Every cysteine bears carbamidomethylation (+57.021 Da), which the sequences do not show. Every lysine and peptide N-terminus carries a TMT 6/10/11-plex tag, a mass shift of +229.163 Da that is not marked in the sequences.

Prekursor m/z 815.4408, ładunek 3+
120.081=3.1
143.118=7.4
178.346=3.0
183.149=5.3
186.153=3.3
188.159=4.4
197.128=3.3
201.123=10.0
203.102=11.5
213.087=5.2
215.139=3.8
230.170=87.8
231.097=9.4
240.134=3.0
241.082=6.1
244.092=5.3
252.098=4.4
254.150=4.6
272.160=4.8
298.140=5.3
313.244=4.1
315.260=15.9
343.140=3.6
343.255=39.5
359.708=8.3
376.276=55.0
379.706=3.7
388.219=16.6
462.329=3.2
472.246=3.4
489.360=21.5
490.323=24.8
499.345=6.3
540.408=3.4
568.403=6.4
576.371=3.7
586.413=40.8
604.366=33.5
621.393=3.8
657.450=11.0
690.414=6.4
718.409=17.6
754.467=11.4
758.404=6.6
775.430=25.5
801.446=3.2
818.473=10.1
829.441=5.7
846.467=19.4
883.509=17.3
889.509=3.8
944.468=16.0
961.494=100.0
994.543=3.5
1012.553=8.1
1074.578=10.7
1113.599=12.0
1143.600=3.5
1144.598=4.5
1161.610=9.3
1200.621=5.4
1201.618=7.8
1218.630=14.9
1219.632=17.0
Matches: {"IFNNGADLSGITEEN[-17.0265]APLK": "medium, 75%"}
Observed mass: 2443.301 Da
Assignments: 120.08 imm. F | 197.13 int(IT-H2O) | 201.12 int(LS) | 203.10 int(TE-CO) | 213.09 int(TE-H2O) | 215.14 int(IT) | 230.17 intact tag | 231.10 int(TE) | 244.09 int(GAD) | 254.15 int(GIT-H2O) | 272.16 int(GIT) | 315.26 a1 | 343.26 b1 | 376.28 y1 | 462.33 a2 | 489.36 y2 | 490.32 b2 | 568.40 y3-H2O | 576.37 a3 | 586.41 y3 | 604.37 b3 | 657.45 y4 | 690.41 a4 | 718.41 b4 | 754.47 y5 | 758.40 b5-NH3 | 775.43 b5 | 818.47 a6 | 829.44 b6-NH3 | 846.47 b6 | 883.51 y6 | 944.47 b7-NH3 | 961.49 b7 | 994.54 y7-H2O | 1012.55 y7 | 1074.58 b8 | 1113.60 y8 | 1143.60 b9-H2O | 1144.60 b9-H2O isotope | 1161.61 b9 | 1200.62 b10-H2O | 1201.62 b10-H2O isotope | 1218.63 b10 | 1219.63 b10 isotope

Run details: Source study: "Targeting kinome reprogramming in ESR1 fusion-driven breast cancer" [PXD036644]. Species in the dataset: Homo sapiens and Mus musculus. Experimental condition: material: patient-derived xenograft tumor; clinical group: ER-positive breast cancer; fraction: 04. The digest was prepared with trypsin. MS2 spectra: HCD, acquired on LTQ Orbitrap.